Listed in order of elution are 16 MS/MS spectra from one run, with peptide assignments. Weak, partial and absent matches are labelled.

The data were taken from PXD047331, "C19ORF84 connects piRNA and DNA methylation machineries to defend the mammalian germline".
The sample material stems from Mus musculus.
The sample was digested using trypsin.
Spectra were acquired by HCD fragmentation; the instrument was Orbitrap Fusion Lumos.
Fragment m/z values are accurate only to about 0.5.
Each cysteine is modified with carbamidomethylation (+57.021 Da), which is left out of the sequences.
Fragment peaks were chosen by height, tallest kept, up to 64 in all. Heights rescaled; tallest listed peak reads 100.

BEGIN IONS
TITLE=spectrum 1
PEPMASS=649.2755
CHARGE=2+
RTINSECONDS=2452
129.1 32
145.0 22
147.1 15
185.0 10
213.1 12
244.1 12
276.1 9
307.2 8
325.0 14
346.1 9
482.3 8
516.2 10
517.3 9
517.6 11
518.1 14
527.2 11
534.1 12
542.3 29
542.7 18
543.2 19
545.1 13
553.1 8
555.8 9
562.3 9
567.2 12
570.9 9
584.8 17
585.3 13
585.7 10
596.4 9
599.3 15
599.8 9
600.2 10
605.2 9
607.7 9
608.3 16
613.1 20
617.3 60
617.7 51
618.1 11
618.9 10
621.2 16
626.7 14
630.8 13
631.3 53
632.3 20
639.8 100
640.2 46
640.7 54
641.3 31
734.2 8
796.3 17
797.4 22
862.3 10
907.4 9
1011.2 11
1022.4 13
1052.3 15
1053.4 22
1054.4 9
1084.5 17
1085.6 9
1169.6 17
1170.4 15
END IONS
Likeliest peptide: KDPCTVCECK as its M+1 isotope
Est. probability: 99%
Molecular formula: C50H85N15O19S3
Fragment matches:
* 129.1 = y1-H2O
* 147.1 = y1
* 244.1 = b2
* 307.2 = y2
* 527.2 = y8++
* 584.8 = y9++
* 596.4 = y4
* 639.8 = precursor-H2O++
* 796.3 = y6
* 1053.4 = y8
* 1054.4 = y8 M+1

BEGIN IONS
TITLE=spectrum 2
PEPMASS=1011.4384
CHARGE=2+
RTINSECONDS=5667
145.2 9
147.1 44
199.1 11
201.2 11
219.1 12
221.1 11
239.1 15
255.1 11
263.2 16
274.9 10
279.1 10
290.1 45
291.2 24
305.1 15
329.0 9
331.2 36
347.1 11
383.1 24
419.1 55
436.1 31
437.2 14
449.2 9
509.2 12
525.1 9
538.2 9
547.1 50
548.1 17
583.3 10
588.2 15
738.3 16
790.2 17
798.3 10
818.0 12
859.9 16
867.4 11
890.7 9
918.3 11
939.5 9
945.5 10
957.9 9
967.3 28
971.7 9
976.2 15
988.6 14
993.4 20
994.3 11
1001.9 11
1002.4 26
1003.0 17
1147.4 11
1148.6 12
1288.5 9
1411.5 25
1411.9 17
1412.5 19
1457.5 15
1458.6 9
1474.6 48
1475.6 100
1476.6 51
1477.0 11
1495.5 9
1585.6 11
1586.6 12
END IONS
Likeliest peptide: CEEQPTEDIAM[Oxidation]IEQ[Deamidated]PSK
Est. probability: 20%
Runners-up: CEEQ[Deamidated]PTEDIAM[Oxidation]IEQPSK (prob. 10%)
Fragment matches (first sequence):
* 147.1 = y1
* 290.1 = b2
* 331.2 = y3
* 419.1 = b3
* 547.1 = b4
* 548.1 = b4 M+1
* 738.3 = y13++
* 1002.4 = precursor-H2O++
* 1148.6 = y10
* 1475.6 = y13
* 1476.6 = y13 M+1

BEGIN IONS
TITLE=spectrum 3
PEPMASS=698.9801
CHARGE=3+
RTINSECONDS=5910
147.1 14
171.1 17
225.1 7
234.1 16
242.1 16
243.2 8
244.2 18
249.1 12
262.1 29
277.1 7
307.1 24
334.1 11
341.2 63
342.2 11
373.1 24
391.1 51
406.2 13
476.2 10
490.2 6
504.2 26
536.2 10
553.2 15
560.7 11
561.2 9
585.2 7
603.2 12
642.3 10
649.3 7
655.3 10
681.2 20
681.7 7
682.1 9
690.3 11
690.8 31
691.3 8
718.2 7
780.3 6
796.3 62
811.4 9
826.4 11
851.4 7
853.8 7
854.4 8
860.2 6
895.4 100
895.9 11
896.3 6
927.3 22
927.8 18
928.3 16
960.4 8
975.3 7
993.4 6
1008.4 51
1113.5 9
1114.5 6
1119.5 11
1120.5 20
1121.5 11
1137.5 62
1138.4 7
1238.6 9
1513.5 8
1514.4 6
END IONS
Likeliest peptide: LQM[Oxidation]FFANN[Deamidated]HDQEFDPPK
Est. probability: 45%
Runners-up: LQM[Oxidation]FFAN[Deamidated]NHDQEFDPPK (prob. 40%)
Fragment matches (first sequence):
* 147.1 = y1
* 171.1 = y3++
* 225.1 = b2-NH3
* 242.1 = b2
* 244.2 = y2
* 341.2 = y3
* 536.2 = b4
* 560.7 = b9++
* 585.2 = y5-H2O
* 603.2 = y5
* 655.3 = a5 or y16-H2O+++
* 780.3 = y13++
* 811.4 = b13-H2O++
* 851.4 = b7-NH3
* 854.4 = y14++
* 927.3 = y15++
* 1120.5 = b9
* 1121.5 = b9 M+1

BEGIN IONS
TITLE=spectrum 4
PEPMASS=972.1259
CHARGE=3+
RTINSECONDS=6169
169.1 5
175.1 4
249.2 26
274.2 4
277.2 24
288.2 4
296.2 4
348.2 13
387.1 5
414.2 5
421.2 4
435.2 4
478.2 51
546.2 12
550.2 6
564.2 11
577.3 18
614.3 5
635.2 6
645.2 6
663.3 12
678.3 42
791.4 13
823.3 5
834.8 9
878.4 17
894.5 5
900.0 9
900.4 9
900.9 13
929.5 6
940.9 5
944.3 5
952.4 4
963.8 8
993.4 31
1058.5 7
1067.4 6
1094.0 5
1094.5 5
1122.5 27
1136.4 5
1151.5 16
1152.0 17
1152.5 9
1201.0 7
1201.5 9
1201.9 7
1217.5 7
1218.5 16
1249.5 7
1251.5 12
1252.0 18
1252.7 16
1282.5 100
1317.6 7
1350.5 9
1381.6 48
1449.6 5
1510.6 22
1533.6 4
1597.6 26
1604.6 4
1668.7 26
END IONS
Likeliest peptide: ESPVTVDAEVADDKQ[Deamidated]LGPEGACQQLEK
Est. probability: 25%
Runners-up: ESPVTVDAEVADDKQLGPEGACQ[Deamidated]QLEK (prob. 10%); ESPVTVDAEVADDKQLGPEGACQQ[Deamidated]LEK (prob. 10%)
Fragment matches (first sequence):
* 296.2 = b3-H2O
* 645.2 = y5
* 663.3 = y18+++
* 834.8 = y23+++
* 878.4 = b17++
* 900.0 = y16-H2O++ or y25+++
* 944.3 = y17++
* 1058.5 = y19++
* 1094.0 = y20++
* 1152.0 = y21++
* 1201.5 = y22++
* 1252.0 = y23++

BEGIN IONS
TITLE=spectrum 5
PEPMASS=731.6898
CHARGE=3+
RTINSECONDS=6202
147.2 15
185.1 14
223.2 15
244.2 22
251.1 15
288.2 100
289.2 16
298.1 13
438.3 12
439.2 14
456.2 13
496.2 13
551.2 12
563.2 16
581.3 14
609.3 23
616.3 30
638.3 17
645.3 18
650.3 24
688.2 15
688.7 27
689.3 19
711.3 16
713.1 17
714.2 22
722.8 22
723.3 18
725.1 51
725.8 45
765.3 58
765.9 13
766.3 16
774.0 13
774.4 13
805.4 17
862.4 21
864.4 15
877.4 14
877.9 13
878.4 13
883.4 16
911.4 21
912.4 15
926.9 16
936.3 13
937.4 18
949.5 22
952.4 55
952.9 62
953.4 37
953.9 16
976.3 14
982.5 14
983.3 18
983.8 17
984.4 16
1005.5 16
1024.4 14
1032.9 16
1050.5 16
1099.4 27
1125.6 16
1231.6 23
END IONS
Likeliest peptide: VAPDLISQQDTCVDSTSSLR as its M+1 isotope
Est. probability: 99%
Molecular formula: C89H150N26O36S
Fragment matches:
* 288.2 = y2
* 496.2 = b5
* 563.2 = y5 or y10++
* 581.3 = a6
* 609.3 = b6
* 650.3 = y6
* 725.1 = precursor-H2O+++
* 765.3 = y7
* 864.4 = y8
* 952.4 = b9
* 952.9 = b18++
* 1024.4 = y9
* 1125.6 = y10

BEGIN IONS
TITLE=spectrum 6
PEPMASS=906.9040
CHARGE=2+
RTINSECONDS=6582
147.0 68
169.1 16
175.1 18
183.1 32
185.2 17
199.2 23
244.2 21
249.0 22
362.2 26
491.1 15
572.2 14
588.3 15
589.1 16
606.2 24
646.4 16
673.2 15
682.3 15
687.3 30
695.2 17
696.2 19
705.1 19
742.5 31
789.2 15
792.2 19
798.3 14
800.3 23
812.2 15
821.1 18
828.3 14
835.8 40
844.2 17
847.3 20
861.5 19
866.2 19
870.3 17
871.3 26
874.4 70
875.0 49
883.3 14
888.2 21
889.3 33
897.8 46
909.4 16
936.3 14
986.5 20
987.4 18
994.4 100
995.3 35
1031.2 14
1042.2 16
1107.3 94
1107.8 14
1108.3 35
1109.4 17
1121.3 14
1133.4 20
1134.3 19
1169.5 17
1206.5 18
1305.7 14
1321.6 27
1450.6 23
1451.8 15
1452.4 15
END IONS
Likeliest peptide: M[Oxidation]TIEDVLSPDTCVCR as its M+1 isotope
Est. probability: 99%
Molecular formula: C72H122N20O28S3
Fragment matches:
* 175.1 = y1
* 249.0 = b2
* 362.2 = b3
* 491.1 = b4
* 588.3 = b5-H2O
* 606.2 = b5
* 687.3 = b6-H2O
* 695.2 = y5
* 705.1 = b6
* 800.3 = b7-H2O
* 897.8 = precursor-H2O++
* 994.4 = y8
* 995.3 = y8 M+1
* 1107.3 = y9
* 1206.5 = y10
* 1321.6 = y11
* 1450.6 = y12
* 1451.8 = y12 M+1

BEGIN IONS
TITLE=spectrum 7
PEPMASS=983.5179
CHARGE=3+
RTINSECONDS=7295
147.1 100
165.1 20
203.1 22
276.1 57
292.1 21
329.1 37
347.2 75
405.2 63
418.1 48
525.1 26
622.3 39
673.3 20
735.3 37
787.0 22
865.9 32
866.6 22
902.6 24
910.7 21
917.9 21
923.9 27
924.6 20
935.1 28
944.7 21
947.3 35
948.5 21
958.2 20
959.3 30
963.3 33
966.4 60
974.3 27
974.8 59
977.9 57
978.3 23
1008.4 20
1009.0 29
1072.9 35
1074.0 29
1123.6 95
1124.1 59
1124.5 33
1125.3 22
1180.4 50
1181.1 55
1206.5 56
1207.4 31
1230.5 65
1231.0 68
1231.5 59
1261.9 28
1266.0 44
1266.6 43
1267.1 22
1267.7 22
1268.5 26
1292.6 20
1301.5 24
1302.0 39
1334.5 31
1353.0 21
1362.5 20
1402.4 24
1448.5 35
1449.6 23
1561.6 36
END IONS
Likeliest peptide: M[Oxidation]QAAATLTEVAN[Deamidated]GIESLGVKPDLPPPPSK
Est. probability: 80%
Fragment matches:
* 147.1 = y1
* 276.1 = b2
* 329.1 = b3-H2O
* 347.2 = b3
* 418.1 = b4
* 525.1 = y5
* 622.3 = y6
* 735.3 = y7
* 865.9 = y17++
* 923.9 = y18++
* 947.3 = y9
* 948.5 = y9 M+1
* 959.3 = y19++
* 1009.0 = y20++
* 1072.9 = y21++
* 1123.6 = y22++
* 1180.4 = y23++
* 1231.0 = y24++
* 1266.0 = y25++
* 1292.6 = y26-H2O++
* 1302.0 = y26++

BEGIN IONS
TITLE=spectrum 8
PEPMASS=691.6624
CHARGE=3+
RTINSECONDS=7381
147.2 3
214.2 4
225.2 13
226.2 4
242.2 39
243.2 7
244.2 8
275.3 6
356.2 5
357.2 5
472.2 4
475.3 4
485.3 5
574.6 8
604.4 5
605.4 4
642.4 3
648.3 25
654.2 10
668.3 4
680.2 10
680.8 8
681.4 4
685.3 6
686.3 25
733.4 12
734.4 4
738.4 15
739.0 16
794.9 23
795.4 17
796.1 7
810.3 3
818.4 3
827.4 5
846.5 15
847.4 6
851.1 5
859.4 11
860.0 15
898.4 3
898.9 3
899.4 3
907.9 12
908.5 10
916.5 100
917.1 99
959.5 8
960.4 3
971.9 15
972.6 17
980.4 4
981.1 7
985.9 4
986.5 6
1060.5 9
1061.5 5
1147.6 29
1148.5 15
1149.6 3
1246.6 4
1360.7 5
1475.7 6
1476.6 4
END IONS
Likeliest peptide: unidentified

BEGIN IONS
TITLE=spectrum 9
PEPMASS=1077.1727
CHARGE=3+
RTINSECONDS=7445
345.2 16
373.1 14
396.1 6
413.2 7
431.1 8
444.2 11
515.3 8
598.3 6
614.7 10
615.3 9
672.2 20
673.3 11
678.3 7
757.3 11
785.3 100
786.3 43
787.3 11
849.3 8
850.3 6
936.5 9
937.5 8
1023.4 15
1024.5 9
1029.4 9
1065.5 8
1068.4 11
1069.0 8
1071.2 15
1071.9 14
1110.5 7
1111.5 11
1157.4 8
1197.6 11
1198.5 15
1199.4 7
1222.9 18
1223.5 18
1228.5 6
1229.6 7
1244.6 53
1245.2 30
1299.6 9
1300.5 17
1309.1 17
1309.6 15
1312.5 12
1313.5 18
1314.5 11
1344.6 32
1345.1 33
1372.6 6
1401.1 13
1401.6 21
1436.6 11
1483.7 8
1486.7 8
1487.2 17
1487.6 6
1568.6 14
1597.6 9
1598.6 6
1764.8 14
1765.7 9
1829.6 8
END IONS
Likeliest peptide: RSDSPEIPFQAATGSSDGLDSSSSGNSFVGLR as its M+1 isotope
Est. probability: 55%
Runners-up: RSDSPEIPFQAATGSSDGLDSSSSGN[Deamidated]SFVGLR (prob. 25%)
Fragment matches (first sequence):
* 345.2 = y3
* 444.2 = y4
* 614.7 = b11++
* 672.2 = b6
* 673.3 = b6 M+1
* 678.3 = y6
* 757.3 = a7
* 785.3 = b7
* 786.3 = b7 M+1
* 849.3 = y8
* 936.5 = y9
* 1023.4 = y10
* 1024.5 = y10 M+1
* 1029.4 = b9
* 1110.5 = y11
* 1157.4 = b10
* 1197.6 = y12
* 1222.9 = y25++
* 1228.5 = b11
* 1299.6 = b12
* 1312.5 = y13
* 1372.6 = a13
* 1597.6 = y16
* 1598.6 = y16 M+1

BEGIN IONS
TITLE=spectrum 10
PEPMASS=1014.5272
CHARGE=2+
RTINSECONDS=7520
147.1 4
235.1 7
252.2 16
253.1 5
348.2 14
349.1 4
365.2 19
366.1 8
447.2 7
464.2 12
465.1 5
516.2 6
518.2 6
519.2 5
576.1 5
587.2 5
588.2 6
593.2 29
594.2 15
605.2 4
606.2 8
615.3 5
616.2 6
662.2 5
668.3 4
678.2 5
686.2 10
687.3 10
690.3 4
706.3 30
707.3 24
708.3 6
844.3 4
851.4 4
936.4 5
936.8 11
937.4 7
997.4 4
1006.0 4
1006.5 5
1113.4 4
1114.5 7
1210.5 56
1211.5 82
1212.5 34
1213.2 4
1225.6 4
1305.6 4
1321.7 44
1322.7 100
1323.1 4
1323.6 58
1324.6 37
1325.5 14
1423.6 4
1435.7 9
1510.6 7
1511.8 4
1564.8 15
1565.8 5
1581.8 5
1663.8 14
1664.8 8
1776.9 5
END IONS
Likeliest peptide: SFLVASVLPGPDGN[Deamidated]VNSPTR
Est. probability: 30%
Runners-up: SFLVASVLPGPDGNVN[Deamidated]SPTR (prob. 25%)
Fragment matches (first sequence):
* 235.1 = b2
* 348.2 = b3
* 447.2 = b4
* 518.2 = b5
* 587.2 = b6-H2O
* 588.2 = b6-NH3
* 605.2 = b6
* 606.2 = y12++
* 686.2 = b7-H2O
* 1114.5 = y11
* 1211.5 = y12
* 1212.5 = y12 M+1
* 1324.6 = y13
* 1325.5 = y13 M+1
* 1423.6 = y14
* 1510.6 = y15
* 1511.8 = y15 M+1
* 1564.8 = y16-NH3
* 1565.8 = y16-NH3 M+1
* 1581.8 = y16
* 1663.8 = y17-NH3
* 1664.8 = y17-NH3 M+1
* 1776.9 = y18-NH3

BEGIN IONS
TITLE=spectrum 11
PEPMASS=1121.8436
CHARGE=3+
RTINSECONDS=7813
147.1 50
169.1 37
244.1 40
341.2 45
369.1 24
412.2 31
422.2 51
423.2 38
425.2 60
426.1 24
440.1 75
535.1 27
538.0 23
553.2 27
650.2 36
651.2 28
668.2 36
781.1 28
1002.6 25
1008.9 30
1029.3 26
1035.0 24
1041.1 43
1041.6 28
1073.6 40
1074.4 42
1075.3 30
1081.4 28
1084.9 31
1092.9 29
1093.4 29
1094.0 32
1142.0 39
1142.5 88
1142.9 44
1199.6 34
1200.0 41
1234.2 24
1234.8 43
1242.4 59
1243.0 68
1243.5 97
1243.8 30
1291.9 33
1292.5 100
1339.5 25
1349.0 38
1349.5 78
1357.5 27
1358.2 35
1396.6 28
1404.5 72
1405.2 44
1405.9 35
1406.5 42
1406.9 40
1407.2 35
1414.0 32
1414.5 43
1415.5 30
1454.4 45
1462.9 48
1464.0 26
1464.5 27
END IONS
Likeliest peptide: ENPVLDIVSNPEQSAVEQGDSNSS[Phospho]FNEHLK
Est. probability: 40%
Runners-up: ENPVLDIVSNPEQSAVEQGDSNS[Phospho]SFNEHLK (prob. 25%); ENPVLDIVSNPEQSAVEQGDS[Phospho]NSSFNEHLK (prob. 15%)
Fragment matches (first sequence):
* 147.1 = y1
* 244.1 = b2
* 341.2 = b3
* 422.2 = b4-H2O
* 440.1 = b4
* 535.1 = b5-H2O
* 553.2 = b5
* 668.2 = b6
* 1002.6 = y27-H2O+++
* 1029.3 = y18++
* 1035.0 = y28-H2O+++
* 1041.6 = y8
* 1081.4 = b10
* 1093.4 = y19++
* 1142.5 = y20++
* 1242.4 = y10 or y22++
* 1292.5 = y23++
* 1339.5 = y11-H2O or y24-H2O++
* 1349.0 = y24++
* 1357.5 = y11
* 1396.6 = y12-H2O
* 1406.5 = y25++
* 1414.5 = y12
* 1415.5 = y12 M+1
* 1462.9 = y26++

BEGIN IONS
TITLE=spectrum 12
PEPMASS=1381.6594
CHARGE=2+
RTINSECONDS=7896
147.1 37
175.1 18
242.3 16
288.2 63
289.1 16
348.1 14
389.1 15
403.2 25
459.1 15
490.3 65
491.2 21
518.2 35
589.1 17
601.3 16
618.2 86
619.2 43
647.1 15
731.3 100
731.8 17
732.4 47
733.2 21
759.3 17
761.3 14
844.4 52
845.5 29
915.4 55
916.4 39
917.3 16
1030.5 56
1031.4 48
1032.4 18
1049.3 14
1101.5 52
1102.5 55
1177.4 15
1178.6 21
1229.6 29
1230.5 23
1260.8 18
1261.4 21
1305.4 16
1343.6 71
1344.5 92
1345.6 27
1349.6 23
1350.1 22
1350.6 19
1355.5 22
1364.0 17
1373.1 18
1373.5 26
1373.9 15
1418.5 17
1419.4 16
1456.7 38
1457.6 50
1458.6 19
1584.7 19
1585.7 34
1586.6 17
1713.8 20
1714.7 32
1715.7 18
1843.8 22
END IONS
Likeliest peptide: LQM[Oxidation]EAGLCEEQLNQADALLQSDIR as its M+1 isotope
Est. probability: 80%
Fragment matches:
* 175.1 = y1
* 242.3 = b2
* 288.2 = y2
* 389.1 = b3
* 403.2 = y3
* 490.3 = y4
* 491.2 = y4 M+1
* 518.2 = b4
* 589.1 = b5
* 601.3 = y5-NH3
* 618.2 = y5
* 619.2 = y5 M+1
* 731.3 = y6
* 759.3 = b7
* 844.4 = y7
* 845.5 = y7 M+1
* 915.4 = y8
* 916.4 = y8 M+1
* 1030.5 = y9
* 1101.5 = y10
* 1177.4 = b10
* 1229.6 = y11
* 1230.5 = y11 M+1
* 1260.8 = y22++
* 1305.4 = b11
* 1343.6 = y12
* 1373.1 = precursor-NH3++
* 1418.5 = b12
* 1419.4 = b12 M+1
* 1456.7 = y13
* 1584.7 = y14
* 1713.8 = y15

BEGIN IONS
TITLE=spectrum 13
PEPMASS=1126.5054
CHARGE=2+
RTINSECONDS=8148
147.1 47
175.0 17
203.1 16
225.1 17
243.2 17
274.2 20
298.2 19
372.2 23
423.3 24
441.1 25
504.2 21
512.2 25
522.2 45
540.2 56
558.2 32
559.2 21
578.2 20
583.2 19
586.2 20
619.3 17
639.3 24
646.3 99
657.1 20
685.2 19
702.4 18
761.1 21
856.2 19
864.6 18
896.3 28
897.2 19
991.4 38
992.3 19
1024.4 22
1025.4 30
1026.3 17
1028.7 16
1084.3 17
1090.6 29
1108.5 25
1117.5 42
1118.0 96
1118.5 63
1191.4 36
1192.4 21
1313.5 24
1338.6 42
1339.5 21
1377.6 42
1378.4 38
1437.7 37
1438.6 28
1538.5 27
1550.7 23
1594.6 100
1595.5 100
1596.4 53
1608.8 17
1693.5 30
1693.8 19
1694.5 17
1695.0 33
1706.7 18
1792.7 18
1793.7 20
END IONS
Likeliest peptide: ELESVVGCWTVDDDPLM[Oxidation]NR as its M+1 isotope
Est. probability: 95%
Molecular formula: C94H147N25O35S2
Fragment matches:
* 175.0 = y1
* 225.1 = b2-H2O
* 243.2 = b2
* 372.2 = b3
* 441.1 = b4-H2O
* 540.2 = b5-H2O
* 558.2 = b5
* 639.3 = b6-H2O
* 646.3 = y5
* 657.1 = b6
* 761.1 = y6
* 856.2 = b8-H2O
* 991.4 = y8
* 992.3 = y8 M+1
* 1090.6 = y9
* 1118.0 = precursor-NH3++
* 1191.4 = y10
* 1192.4 = y10 M+1
* 1377.6 = y11
* 1378.4 = y11 M+1
* 1594.6 = y13
* 1595.5 = y13 M+1
* 1693.5 = y14
* 1792.7 = y15
* 1793.7 = y15 M+1

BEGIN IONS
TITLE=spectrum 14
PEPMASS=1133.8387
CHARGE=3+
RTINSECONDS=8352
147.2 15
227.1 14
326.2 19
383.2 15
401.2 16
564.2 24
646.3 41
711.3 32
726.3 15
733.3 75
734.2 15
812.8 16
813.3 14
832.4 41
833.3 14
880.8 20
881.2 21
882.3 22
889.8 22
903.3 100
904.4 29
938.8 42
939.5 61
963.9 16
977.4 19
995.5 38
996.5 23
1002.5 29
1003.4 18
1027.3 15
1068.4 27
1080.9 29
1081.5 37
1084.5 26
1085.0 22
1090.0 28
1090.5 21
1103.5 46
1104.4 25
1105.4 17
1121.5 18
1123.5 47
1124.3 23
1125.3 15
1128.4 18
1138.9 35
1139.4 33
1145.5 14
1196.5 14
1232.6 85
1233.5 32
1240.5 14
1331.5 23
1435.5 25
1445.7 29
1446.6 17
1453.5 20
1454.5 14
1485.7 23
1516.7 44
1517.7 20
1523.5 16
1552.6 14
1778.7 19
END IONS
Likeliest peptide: ELLEEGPQVQPSSEPEVSS[Phospho]TQEDLFDQSSK
Est. probability: 45%
Runners-up: ELLEEGPQVQPSSEPEVS[Phospho]STQEDLFDQSSK (prob. 35%); ELLEEGPQVQPSSEPEVSST[Phospho]QEDLFDQSSK (prob. 10%)
Fragment matches (first sequence):
* 147.2 = y1
* 564.2 = y5
* 711.3 = y6
* 733.3 = y12++
* 889.8 = y16-H3PO4++
* 938.8 = y16++
* 939.5 = y8
* 977.4 = b9-H2O
* 995.5 = b9
* 996.5 = b9 M+1
* 1068.4 = y9
* 1081.5 = y19-H2O++
* 1090.0 = y20-H3PO4++
* 1090.5 = y19++
* 1123.5 = b10
* 1124.3 = b10 M+1
* 1138.9 = y20++
* 1196.5 = y10
* 1453.5 = y13-H3PO4
* 1454.5 = y13-H3PO4 M+1
* 1523.5 = b14
* 1552.6 = y14-H3PO4
* 1778.7 = y16-H3PO4

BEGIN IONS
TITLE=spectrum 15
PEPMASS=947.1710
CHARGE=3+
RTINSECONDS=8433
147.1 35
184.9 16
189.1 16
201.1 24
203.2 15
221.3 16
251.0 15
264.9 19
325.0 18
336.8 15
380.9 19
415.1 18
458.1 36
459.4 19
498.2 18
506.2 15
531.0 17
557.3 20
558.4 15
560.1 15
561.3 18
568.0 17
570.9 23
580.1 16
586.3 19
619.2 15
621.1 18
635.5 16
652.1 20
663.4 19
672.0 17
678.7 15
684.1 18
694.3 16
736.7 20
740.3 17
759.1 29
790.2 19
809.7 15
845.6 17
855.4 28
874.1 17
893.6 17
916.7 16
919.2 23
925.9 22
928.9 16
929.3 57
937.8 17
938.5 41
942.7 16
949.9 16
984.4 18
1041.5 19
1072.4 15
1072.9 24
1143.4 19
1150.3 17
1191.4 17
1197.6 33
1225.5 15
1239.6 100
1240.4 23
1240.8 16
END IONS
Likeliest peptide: unknown

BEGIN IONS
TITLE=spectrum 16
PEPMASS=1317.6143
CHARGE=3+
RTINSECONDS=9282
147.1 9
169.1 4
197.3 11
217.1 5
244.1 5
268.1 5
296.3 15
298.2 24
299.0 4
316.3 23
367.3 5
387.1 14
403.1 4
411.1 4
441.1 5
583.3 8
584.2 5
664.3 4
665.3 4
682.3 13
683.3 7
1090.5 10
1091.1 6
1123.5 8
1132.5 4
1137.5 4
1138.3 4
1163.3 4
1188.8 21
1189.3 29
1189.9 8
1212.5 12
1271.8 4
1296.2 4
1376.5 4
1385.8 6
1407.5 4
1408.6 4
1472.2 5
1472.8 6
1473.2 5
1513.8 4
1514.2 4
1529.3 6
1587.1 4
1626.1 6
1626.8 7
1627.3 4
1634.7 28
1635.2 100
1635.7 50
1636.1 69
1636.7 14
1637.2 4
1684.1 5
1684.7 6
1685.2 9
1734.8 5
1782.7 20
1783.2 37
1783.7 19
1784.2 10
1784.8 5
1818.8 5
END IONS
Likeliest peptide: DTVAPVVPDLSSDIDTSN[Deamidated]FDDLEEDKGDEETFPIPK
Est. probability: 25%
Runners-up: DTVAPVVPDLSSDIDTSNFDDLEEDKGDEETFPIPK as its M+1 isotope (prob. 25%)
Fragment matches (first sequence):
* 147.1 = y1
* 217.1 = b2
* 244.1 = y2
* 298.2 = b3-H2O
* 316.3 = b3
* 387.1 = b4
* 664.3 = b7-H2O
* 682.3 = b7
* 683.3 = b7 M+1
* 1090.5 = y29+++
* 1132.5 = y10
* 1189.3 = y32+++
* 1212.5 = y33+++
* 1385.8 = y24++
* 1472.8 = y26++
* 1529.3 = y27++
* 1635.2 = y29++
* 1685.2 = y30++
* 1783.2 = y32++
* 1818.8 = y33++